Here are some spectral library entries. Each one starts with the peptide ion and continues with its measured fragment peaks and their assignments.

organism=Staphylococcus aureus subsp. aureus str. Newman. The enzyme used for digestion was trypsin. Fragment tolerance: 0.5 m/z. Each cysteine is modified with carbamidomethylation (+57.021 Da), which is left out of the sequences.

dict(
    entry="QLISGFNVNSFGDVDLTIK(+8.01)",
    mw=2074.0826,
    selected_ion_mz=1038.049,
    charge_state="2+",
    mzs=[355.26, 369.39, 442.32, 482.39, 488.40, 597.49, 601.40, 613.81, 646.50, 648.92, 695.60, 696.56, 714.53, 733.21, 743.53, 752.59, 811.56, 817.77, 841.60, 842.53, 852.37, 859.63, 868.57, 873.63, 874.66, 908.47, 917.62, 924.12, 938.56, 956.75, 973.74, 1001.63, 1007.71, 1008.88, 1015.66, 1019.87, 1020.68, 1084.70, 1097.73, 1102.72, 1190.86, 1198.70, 1199.77, 1207.73, 1215.87, 1216.78, 1217.62, 1315.80, 1351.76, 1361.81, 1412.86, 1428.93, 1429.81, 1461.92, 1479.11, 1575.95, 1576.89, 1633.99, 1689.21, 1704.04, 1707.14, 1720.93, 1790.05, 1834.16],
    intensities=[0.06, 0.06, 0.05, 0.15, 0.07, 0.20, 0.07, 0.05, 0.07, 0.05, 0.08, 0.17, 0.07, 0.06, 0.09, 0.13, 0.07, 0.13, 0.16, 0.50, 0.15, 0.13, 0.48, 0.19, 0.13, 0.12, 0.14, 0.09, 0.10, 0.10, 0.13, 0.14, 0.38, 0.16, 0.35, 0.83, 0.56, 0.06, 0.11, 0.48, 0.05, 0.08, 0.07, 0.08, 0.09, 1.00, 0.07, 0.47, 0.06, 0.08, 0.10, 0.12, 0.65, 0.06, 0.05, 0.15, 0.14, 0.21, 0.06, 0.05, 0.11, 0.46, 0.09, 0.09],
    assignment=["b3", "y3", "b4", "b5-NH3 or y4", "", "y5", "", "", "b6", "", "", "y6", "", "", "b7-NH3", "", "y7", "y15 2+", "b8-H2O", "b8-NH3", "", "b8", "y8", "", "", "", "y17 2+", "", "", "", "b9", "", "", "", "y9", "", "", "y10-H2O", "", "y10", "", "y11-H2O", "", "b11", "", "y11", "y11 iso1", "y12", "a13", "b13-H2O", "y13-NH3", "", "y13", "b14-NH3", "", "b15-H2O", "y14", "y15", "", "y16-NH3", "", "y16", "b17-H2O", "y17"]
)
Certainty: very high

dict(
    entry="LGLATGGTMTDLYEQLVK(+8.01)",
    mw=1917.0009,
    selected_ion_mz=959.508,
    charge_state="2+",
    mzs=[438.35, 495.39, 540.53, 624.55, 653.36, 672.67, 782.59, 784.31, 785.45, 787.63, 794.39, 800.29, 809.29, 818.22, 850.43, 865.72, 868.73, 877.89, 900.69, 901.70, 928.99, 936.77, 941.82, 942.66, 947.80, 950.54, 984.50, 1015.76, 1016.65, 1018.68, 1023.19, 1032.31, 1036.93, 1083.63, 1086.97, 1087.82, 1113.75, 1114.72, 1116.60, 1117.77, 1160.65, 1161.34, 1188.94, 1189.86, 1218.04, 1218.77, 1225.35, 1247.79, 1248.85, 1275.56, 1277.71, 1294.76, 1323.78, 1332.91, 1348.89, 1349.85, 1387.86, 1405.98, 1406.87, 1444.84, 1462.78, 1463.88, 1563.94, 1564.97],
    intensities=[0.11, 0.13, 0.07, 0.15, 0.09, 0.08, 0.19, 0.14, 0.10, 0.28, 0.13, 0.10, 0.51, 0.23, 0.14, 0.12, 0.11, 0.12, 0.15, 0.15, 0.11, 0.14, 1.00, 0.11, 0.17, 0.15, 0.11, 0.25, 0.11, 0.09, 0.09, 0.13, 0.17, 0.09, 0.16, 0.19, 0.13, 0.09, 0.54, 0.15, 0.09, 0.11, 0.27, 0.43, 0.11, 0.18, 0.10, 0.39, 0.26, 0.10, 0.09, 0.07, 0.15, 0.07, 0.21, 0.08, 0.07, 0.29, 0.12, 0.14, 0.53, 0.27, 0.31, 0.24],
    assignment=["b5-H2O", "b6-H2O or y4", "", "y5", "", "", "y14 2+", "", "", "y6", "", "", "y15-H2O 2+", "y15 2+", "", "", "", "", "y7", "", "", "", "", "", "", "prec-H2O 2+", "", "y8", "y8 iso1", "b11", "", "", "", "", "", "", "b12-H2O", "b12-H2O iso1", "y9", "y9 iso1", "", "", "", "", "", "", "", "y10", "y10 iso1", "", "", "b13", "", "", "y11", "y11 iso1", "y12-H2O", "y12", "y12 iso1", "y13-H2O", "y13", "y13 iso1", "y14", "y14 iso1"]
)
Certainty: very high